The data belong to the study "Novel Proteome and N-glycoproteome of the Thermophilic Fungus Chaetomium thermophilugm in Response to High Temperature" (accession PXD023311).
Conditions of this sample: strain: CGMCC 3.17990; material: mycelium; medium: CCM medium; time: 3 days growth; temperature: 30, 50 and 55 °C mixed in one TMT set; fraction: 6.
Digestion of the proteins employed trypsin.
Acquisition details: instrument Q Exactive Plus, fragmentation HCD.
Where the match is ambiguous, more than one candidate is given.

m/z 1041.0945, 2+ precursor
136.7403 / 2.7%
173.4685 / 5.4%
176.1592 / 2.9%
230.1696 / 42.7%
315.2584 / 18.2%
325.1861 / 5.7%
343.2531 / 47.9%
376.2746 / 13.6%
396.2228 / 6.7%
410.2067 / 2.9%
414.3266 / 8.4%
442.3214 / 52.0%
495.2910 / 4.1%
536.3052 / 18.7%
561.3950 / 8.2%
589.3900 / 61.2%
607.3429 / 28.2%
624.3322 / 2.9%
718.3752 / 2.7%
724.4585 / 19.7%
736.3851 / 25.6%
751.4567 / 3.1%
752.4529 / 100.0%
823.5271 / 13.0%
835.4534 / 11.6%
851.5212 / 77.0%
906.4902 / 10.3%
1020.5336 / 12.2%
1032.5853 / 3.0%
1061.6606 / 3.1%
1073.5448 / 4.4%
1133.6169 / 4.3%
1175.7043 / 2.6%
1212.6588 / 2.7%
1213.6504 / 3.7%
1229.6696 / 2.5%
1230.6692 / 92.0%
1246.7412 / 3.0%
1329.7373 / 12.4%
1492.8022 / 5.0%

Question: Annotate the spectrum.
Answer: 752.4529 [b4] | 1230.6692 [y9] | 851.5212 [b5] | 589.3900 [b3] | 442.3214 [b2] | 343.2531 [b1] | 230.1696 [intact tag] | 607.3429 [y3] | 736.3851 [y4] | 724.4585 [a4] | 536.3052 [y2] | 315.2584 [a1] | 376.2746 [y1] | 823.5271 [a5] | 1329.7373 [y10] | 1020.5336 [y7] | 835.4534 [y5] | 906.4902 [y6] | 414.3266 [a2] | 561.3950 [a3] | 396.2228 [int. PLNA] | 325.1861 [int. PLN] | 1492.8022 [y11] | 1133.6169 [y8] | 495.2910 [int. PLNAV] | 1213.6504 [y9-NH3] | 1061.6606 [b7] | 1246.7412 [b9] | 1032.5853 [prec-NH3²⁺] | 410.2067 [int. VFY] | 624.3322 [int. PLNAVE] | 1212.6588 [y9-H2O] | 718.3752 [y4-H2O] | 1175.7043 [b8]

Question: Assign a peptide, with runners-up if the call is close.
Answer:
  [TMT6plex]-LVFYVPLNAVEAC[Carbamidomethyl]K[TMT6plex] | near certain, 99%

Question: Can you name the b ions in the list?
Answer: b1, b2, b3, b4, b5, b7, b8 and b9.